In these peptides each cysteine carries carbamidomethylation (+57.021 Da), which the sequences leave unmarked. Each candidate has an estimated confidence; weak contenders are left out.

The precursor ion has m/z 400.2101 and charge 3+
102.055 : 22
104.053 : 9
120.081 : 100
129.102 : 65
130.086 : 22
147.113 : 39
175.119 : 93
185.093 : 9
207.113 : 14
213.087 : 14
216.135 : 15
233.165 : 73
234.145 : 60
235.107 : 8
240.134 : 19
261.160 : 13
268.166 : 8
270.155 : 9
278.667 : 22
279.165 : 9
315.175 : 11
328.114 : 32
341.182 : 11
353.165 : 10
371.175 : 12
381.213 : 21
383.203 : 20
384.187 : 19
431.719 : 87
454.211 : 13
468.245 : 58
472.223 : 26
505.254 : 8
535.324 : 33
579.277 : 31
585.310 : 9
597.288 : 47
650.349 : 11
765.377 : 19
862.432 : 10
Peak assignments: {"y1 +K": 147.11, "y2 +S": 234.15, "y3 +F": 381.21, "y4 +S": 468.25, "y5 +E": 597.29, "y1-H2O": 129.10, "y1-NH3": 130.09, "y2-H2O": 216.14, "y5-H2O": 579.28, "b2-NH3": 240.13, "b2-H2O++": 120.08, "b3-NH3": 371.18, "b4-NH3": 472.22, "b5-NH3": 585.31, "internal SF-CO": 207.11, "internal SF": 235.11, "immonium E": 102.06, "immonium M": 104.05}
Likeliest peptide: QKMTLESFSK
Estimated confidence: confident, 99%
Formula: C52H87N13O17S
Theoretical neutral mass: 1197.6064 Da
Mass error: +1.8 ppm
Matched intensity: 52%
Backbone bonds with an ion: 5 of 9
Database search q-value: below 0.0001
Source protein: Glutathione S-transferase omega-1 (Gsto1, O09131)
Protein positions: 113-122
Residues the ladder does not order: Q1-L5

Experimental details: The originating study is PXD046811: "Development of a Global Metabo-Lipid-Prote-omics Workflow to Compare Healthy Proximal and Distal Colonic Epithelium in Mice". Taxon: Mus musculus. Sample conditions: genotype: wild type; health: healthy. Proteolytic enzyme: trypsin. Precursors were fragmented using HCD; instrument: Q Exactive HF-X.